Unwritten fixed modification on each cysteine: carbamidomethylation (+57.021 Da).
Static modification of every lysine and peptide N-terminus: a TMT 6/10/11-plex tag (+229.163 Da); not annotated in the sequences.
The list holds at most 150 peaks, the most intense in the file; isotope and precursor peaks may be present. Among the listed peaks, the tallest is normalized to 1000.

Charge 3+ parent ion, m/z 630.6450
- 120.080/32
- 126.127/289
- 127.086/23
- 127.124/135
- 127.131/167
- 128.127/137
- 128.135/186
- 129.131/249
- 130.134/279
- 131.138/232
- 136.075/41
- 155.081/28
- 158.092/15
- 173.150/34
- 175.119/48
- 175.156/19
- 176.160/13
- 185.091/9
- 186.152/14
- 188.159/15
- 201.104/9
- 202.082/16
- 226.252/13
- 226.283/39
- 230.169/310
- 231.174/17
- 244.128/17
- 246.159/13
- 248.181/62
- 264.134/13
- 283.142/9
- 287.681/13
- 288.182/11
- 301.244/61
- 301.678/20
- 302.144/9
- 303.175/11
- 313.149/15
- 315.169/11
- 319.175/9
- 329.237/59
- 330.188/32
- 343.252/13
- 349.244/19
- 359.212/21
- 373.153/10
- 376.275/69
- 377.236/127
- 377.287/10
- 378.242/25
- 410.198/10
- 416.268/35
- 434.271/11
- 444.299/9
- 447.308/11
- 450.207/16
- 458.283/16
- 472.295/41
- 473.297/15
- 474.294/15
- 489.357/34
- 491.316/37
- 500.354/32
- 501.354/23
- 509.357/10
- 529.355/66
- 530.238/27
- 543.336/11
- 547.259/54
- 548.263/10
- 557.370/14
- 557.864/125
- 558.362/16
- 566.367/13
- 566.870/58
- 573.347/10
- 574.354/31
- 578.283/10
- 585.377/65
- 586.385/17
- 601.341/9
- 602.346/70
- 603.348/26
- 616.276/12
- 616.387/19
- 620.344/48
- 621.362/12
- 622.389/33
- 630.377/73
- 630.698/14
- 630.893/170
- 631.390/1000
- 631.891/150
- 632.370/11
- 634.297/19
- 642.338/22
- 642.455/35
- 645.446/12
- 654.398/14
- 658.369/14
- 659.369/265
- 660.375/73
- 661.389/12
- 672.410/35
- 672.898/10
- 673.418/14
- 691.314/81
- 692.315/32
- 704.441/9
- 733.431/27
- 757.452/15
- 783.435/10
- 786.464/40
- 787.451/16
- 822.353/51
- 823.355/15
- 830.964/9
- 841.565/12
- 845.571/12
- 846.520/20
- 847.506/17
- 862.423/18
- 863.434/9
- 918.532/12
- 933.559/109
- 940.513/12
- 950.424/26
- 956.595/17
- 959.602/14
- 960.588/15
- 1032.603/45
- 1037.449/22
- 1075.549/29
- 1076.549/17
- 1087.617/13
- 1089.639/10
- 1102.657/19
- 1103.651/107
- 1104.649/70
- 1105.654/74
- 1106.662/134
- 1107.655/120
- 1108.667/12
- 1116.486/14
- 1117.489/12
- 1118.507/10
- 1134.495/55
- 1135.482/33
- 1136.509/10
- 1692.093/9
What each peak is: y1 +R (175.119), y3 +GS (319.175), y4 +M (450.207), y5 +P (547.259), y6 +S (634.297), y7 +G (691.314), y8 +M (822.353), y9 +Q (950.424), y10 +S (1037.449), y11 +P (1134.495), y12(2+) +P (616.276), b1 +F (377.236), b2 +P (474.294), b3 +Q (602.346), b4 +G (659.369), b7 +PPS (940.513), y1-NH3 (158.092), y3-NH3 (302.144), y5-NH3 (530.238), y11-H2O (1116.486), b4-NH3 (642.338), a1 (349.244), a3 (574.354), int PSQ (313.149), int MGSP (373.153), int PPSQ (410.198), Imm-F (120.080), whole tag (230.169), tag reporter (126.127), tag reporter (127.124), tag reporter (127.131), tag reporter (128.127), tag reporter (128.135), tag reporter (129.131), tag reporter (130.134), tag reporter (131.138), whole tag M+1 (231.174), b1 M+1 (378.242), y5 M+1 (548.263), b3 M+1 (603.348), b4 M+1 (660.375), y7 M+1 (692.315), y8 M+1 (823.355), y11-H2O M+1 (1117.489)
First choice: FPQGPPSQMGSPMGSR - 0.99
Modified residues: only the fixed ones; Formula: C78[13C]4H129N22[15N]O24S2; Monoisotopic mass: 1888.9127 Da; Precursor mass error: +0.3 ppm; Share of listed intensity explained: 44%; Bonds covered: 14 of 15; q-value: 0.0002; Organism: Homo sapiens; Order not fixed by the main ion series: G14-S15

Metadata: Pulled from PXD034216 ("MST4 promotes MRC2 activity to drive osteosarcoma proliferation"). Organism(s): Homo sapiens. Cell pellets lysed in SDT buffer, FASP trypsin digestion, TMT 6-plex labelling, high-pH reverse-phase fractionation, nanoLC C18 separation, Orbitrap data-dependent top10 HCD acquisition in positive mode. Conditions of this sample: strain: SaOS-2; material: osteosarcoma cells; tmt mix: MST4 overexpression and empty vector control, three replicates each. Proteins were subjected to digestion with trypsin. Tandem mass spectra were obtained on Orbitrap Fusion by means of HCD fragmentation.